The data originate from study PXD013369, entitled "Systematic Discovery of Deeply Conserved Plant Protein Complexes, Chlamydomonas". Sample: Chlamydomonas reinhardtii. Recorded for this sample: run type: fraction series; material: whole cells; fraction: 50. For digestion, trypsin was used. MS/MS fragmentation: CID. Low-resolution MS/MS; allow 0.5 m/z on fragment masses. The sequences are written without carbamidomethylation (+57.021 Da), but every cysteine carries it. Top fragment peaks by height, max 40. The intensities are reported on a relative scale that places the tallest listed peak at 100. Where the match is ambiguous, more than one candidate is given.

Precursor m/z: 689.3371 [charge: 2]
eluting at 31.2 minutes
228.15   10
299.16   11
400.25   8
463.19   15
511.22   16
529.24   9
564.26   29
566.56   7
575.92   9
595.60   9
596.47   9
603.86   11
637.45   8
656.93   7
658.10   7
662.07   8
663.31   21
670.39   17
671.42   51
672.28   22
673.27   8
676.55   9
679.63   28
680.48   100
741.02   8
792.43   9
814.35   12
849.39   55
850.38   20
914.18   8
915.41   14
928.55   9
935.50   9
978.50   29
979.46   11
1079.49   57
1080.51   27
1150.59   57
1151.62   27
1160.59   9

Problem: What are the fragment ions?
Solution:
mz,ion
228.15,b2
299.16,b3
400.25,b4
463.19,y4
511.22,b5-H2O
529.24,b5
564.26,y5
566.56,y11-H2O(2+)
575.92,y11(2+)
663.31,y6
680.48,p-H2O(2+)
792.43,y7
814.35,b8
849.39,y8
850.38,y8 iso1
915.41,b9
978.50,y9
979.46,y9 iso1
1079.49,y10
1080.51,y10 iso1
1150.59,y11
1151.62,y11 iso1
1160.59,b11

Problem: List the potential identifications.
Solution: NLATEGEVTNMAK, probability 99%

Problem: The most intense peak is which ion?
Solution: The signal at m/z 680.48 is annotated p-H2O(2+): the whole peptide after loss of water.

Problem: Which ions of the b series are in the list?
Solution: b2, b3, b4, b5, b8, b9 and b11.